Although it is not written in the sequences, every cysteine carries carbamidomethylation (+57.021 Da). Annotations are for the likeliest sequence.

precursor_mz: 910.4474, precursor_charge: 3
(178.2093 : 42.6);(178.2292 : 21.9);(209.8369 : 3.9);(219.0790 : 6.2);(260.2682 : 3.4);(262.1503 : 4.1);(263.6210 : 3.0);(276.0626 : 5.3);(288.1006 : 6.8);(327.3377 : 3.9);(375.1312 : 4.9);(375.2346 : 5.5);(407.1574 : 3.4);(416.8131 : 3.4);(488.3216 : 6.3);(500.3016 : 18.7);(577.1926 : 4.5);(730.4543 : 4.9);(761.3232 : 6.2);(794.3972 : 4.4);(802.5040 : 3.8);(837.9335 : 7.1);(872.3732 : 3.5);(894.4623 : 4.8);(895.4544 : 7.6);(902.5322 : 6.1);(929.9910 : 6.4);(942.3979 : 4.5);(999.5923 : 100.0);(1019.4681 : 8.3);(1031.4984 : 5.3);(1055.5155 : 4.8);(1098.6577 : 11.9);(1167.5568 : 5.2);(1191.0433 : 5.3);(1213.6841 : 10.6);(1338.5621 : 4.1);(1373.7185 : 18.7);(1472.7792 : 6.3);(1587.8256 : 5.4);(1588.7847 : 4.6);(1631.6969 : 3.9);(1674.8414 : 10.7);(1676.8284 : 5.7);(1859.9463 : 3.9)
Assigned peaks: 999.59 (y8), 500.30 (y8++), 1373.72 (y11), 1098.66 (y9), 1674.84 (y14), 1213.68 (y10), 837.93 (y14++), 288.10 (b3-H2O), 929.99 (y16++), 1472.78 (y12), 488.32 (y4), 219.08 (b2), 902.53 (y7), 375.23 (y3), 1587.83 (y13), 276.06 (CD internal), 375.13 (DVC internal), 730.45 (y5), 894.46 (y15++), 942.40 (b9), 794.40 (y13++), 262.15 (y2), 407.16 (SFGD internal)
Candidate peptides:
1) MSSFGDFVALSDVCDVPTAK[+114.0429]IISR (confidence 99%)
Mods: a diglycine remnant of ubiquitin on K20
Calculated mass: 2728.3200 Da
Bonds covered: 15 of 23
Protein: Bifunctional purine biosynthesis protein ATIC (ATIC, P31939)
Protein positions: 312-335
Protein's organism: Homo sapiens
Observed mass: 2728.320 Da
Order not shown by the fragments: M1-S2, S3-V8, T18-A19, S23-R24

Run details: The sample is from Homo sapiens. Sample details: strain: HEK293T; material: cells; genotype: mysterin RZ finger mutant (H4509A) overexpression; extract: K-ε-GG ubiquitin remnant peptide enrichment. Digestion of the proteins employed trypsin. The measurements used Orbitrap Fusion Lumos as the mass spectrometer and HCD for fragmentation.